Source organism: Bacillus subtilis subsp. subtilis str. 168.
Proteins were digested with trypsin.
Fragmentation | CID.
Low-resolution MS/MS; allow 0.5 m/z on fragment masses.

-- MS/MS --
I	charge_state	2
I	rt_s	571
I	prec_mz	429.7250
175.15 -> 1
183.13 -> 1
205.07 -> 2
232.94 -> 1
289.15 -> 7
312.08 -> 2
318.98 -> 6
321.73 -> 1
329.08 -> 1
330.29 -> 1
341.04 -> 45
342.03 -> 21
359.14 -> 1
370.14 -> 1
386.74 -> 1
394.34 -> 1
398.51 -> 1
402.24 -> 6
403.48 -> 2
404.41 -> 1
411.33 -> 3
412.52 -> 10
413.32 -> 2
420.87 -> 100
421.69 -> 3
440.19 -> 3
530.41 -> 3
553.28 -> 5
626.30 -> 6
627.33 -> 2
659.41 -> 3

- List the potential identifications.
  QAEQLNR
Assignment confidence: 0.98

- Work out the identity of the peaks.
  y1 175.15
y2 289.15
y3 402.24
y4 530.41
y5 659.41
b3-NH3 312.08
b4-NH3 440.19
b5-NH3 553.28
precursor-H2O^2+ 420.87

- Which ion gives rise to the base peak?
  m/z 420.87: precursor-H2O^2+, the whole peptide after loss of water.